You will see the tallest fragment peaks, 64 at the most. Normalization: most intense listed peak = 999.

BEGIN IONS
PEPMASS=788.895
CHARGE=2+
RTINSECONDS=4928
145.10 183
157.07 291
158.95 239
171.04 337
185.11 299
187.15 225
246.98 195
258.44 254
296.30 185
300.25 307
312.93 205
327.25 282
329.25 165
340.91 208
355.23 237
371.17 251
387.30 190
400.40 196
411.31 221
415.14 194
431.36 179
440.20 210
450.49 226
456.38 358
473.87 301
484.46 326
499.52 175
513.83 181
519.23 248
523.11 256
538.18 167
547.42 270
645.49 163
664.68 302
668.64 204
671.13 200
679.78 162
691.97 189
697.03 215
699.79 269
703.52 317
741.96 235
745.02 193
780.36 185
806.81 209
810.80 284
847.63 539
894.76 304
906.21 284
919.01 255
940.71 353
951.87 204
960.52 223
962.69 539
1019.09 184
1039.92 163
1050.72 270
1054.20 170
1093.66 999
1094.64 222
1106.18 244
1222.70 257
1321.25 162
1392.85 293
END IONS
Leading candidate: AIGLEMDGSGFGLGPR - confident, 99%
PTMs: none
Chemical formula: C68H109N19O22S
Calculated mass: 1575.7715 Da
Explained intensity: 30%
Bonds covered: 9 of 15
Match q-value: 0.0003
Observed mass: 1575.775 Da
Peaks accounted for:
1093.66 y11
847.63 y9
962.69 y10
456.38 a5
484.46 b5
703.52 y7
1392.85 y14
547.42 y11(2+)
1222.70 y12
1094.64 y11+i
697.03 y14(2+)
668.64 y13(2+)
499.52 y5
329.25 y3

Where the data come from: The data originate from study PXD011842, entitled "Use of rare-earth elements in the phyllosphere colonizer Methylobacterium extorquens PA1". Sampled organism(s): Methylorubrum extorquens PA1. Recorded for this sample: strain: PA1; material: bacterial cells. Protease: trypsin. Fragment spectra were generated by HCD and measured on Orbitrap Fusion. Fragment masses are of low resolution, good to about 0.5 m/z.